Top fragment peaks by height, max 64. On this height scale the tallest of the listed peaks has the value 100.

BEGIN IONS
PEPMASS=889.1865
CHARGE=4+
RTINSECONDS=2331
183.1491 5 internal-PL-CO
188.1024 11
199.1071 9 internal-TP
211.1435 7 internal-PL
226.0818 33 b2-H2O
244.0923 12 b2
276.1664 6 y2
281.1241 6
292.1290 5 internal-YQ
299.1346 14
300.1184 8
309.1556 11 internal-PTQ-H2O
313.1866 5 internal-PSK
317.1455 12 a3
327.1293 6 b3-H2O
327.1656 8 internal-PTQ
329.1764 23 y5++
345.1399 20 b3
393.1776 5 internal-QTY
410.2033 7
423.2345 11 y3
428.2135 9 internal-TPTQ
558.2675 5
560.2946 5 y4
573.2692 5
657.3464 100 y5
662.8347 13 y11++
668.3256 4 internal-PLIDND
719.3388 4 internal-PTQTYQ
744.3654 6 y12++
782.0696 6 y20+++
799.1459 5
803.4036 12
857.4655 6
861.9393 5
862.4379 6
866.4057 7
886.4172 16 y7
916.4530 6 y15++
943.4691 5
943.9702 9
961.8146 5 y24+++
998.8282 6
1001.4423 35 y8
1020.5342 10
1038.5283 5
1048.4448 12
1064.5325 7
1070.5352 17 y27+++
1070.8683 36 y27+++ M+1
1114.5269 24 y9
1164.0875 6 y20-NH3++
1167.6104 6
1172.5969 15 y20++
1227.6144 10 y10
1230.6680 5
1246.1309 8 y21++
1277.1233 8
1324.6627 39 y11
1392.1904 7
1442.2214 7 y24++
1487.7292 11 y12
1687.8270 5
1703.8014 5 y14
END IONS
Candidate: [Acetyl]-SNTPTQTYQFPSKTVKTDYPLIDNDPHFTR [99%]
Elemental formula: C159H237N41O52
Calculated mass: 3552.7161 Da
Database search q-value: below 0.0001
Precursor neutral mass: 3552.717 Da

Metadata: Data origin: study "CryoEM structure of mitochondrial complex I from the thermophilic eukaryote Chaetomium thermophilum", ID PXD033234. Source species: Thermochaetoides thermophila. Sample conditions: material: purified mitochondrial complex I. Protease: trypsin. Setup: Orbitrap Fusion Lumos, HCD.